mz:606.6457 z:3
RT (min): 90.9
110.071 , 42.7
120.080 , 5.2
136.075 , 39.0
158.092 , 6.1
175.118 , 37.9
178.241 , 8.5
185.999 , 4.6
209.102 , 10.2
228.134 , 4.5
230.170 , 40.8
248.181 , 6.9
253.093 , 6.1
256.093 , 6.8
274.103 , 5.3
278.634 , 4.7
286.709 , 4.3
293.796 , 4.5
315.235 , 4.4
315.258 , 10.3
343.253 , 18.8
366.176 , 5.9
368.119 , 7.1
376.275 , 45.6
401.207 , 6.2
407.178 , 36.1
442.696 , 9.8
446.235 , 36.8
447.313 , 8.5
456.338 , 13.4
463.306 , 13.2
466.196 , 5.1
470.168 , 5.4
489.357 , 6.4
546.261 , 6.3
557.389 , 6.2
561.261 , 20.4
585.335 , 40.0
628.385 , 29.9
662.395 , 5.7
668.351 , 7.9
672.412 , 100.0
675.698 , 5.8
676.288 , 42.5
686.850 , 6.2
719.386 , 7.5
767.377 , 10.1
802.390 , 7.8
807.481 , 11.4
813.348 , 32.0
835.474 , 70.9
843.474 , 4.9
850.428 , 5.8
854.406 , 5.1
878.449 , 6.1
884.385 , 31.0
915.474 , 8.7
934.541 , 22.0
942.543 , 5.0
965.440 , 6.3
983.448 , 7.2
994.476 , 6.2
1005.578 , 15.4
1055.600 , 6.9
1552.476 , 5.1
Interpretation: [TMT6plex]-LLTDYVAHDDVGDR
Reliability: confident, 99%
PTMs: a TMT 6/10/11-plex tag on the N-terminus; Error: -0.3 ppm; Cleavages seen: 11 of 13; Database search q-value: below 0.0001; Taxon: Felis catus; Measured neutral mass: 1816.915 Da; Order not shown by the fragments: V11-D13
Peaks accounted for:
110.071  imm H
136.075  imm Y
158.092  y1-NH3
175.118  y1
209.102  internal AH
230.170  cleaved tag
253.093  internal HD
315.258  a1
343.253  b1
368.119  internal HDD
407.178  y7(2+)
442.696  y8(2+)
446.235  y4
456.338  b2
557.389  b3
561.261  y5
672.412  b4
676.288  y6
686.850  b10(2+)
807.481  a5
813.348  y7
835.474  b5
884.385  y8
934.541  b6
965.440  y9-H2O
983.448  y9
1005.578  b7

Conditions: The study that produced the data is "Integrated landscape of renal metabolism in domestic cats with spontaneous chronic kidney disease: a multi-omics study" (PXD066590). Material from Felis catus was analysed. Sample conditions: material: kidney cortex. Digestion of the proteins employed trypsin. The instrument in this experiment was Orbitrap Fusion Lumos.